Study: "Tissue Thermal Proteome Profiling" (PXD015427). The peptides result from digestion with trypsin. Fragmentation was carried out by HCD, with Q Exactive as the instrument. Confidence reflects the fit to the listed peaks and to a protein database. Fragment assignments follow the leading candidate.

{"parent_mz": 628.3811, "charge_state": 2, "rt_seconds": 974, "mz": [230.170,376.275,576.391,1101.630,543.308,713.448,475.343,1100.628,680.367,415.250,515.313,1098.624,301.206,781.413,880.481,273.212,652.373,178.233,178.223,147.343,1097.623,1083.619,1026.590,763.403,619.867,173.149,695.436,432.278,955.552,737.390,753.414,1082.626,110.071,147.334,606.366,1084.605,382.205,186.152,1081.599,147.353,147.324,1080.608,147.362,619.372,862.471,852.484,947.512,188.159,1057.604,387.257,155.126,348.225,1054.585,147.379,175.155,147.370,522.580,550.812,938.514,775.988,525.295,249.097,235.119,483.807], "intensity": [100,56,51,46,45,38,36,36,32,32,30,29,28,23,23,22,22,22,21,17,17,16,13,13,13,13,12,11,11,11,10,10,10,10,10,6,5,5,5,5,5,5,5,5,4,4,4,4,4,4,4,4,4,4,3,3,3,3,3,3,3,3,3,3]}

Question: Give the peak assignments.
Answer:
mz,ion
110.071,imm H
230.170,whole tag
273.212,a1
301.206,b1
348.225,y4-H2O²⁺
376.275,y1
382.205,b5-H2O²⁺
387.257,a2
415.250,b2
475.343,y2
515.313,a3
525.295,b3-H2O
543.308,b3
576.391,y3
619.372,precursor-H2O²⁺
619.867,precursor-NH3²⁺
652.373,a4
680.367,b4
695.436,y4-H2O
713.448,y4
753.414,a5
763.403,b5-H2O
781.413,b5
852.484,a6
862.471,b6-H2O
880.481,b6
955.552,y6

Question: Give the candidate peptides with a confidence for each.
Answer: [TMT6plex]-ANQHTVK[TMT6plex] (0.99)

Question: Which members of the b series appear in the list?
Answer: b1, b2, b3, b4, b5 and b6.